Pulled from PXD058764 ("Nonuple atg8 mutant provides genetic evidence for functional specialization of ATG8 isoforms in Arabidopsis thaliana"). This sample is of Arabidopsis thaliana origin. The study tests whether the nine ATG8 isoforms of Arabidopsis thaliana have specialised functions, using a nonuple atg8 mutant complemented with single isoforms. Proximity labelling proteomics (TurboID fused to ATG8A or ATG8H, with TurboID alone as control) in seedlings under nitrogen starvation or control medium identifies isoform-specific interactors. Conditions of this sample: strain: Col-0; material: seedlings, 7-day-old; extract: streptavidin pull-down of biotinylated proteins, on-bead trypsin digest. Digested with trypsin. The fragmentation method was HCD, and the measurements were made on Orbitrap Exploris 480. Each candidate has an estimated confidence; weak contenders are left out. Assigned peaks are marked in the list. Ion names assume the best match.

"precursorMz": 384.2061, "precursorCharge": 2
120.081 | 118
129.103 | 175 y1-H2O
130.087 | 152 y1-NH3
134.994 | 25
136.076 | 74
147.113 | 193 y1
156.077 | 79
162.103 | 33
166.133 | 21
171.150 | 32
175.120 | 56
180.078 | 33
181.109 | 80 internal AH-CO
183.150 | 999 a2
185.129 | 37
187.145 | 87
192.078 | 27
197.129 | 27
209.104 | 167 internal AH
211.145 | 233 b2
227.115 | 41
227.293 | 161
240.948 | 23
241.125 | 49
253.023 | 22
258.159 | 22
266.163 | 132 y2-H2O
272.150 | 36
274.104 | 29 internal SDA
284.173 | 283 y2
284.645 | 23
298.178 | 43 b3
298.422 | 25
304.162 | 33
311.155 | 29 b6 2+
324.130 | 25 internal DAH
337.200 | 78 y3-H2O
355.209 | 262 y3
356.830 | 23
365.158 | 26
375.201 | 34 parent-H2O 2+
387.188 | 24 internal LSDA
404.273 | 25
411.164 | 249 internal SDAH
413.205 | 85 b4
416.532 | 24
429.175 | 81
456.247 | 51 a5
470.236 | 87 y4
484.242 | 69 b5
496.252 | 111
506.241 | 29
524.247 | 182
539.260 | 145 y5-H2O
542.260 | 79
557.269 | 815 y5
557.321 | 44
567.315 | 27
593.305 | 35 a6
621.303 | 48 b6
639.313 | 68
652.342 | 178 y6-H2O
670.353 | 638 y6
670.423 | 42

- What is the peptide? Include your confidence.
  PLSDAHK
Reliability: 0.99
Other candidates: none

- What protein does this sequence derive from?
  Protease Do-like 10, mitochondrial (DEGP10, Q9FIV6), residues 349 to 355; the same sequence is also encoded elsewhere (other genes: 2).

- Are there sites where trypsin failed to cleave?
  No site was missed.

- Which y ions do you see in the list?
  y1, y2, y3, y4, y5 and y6.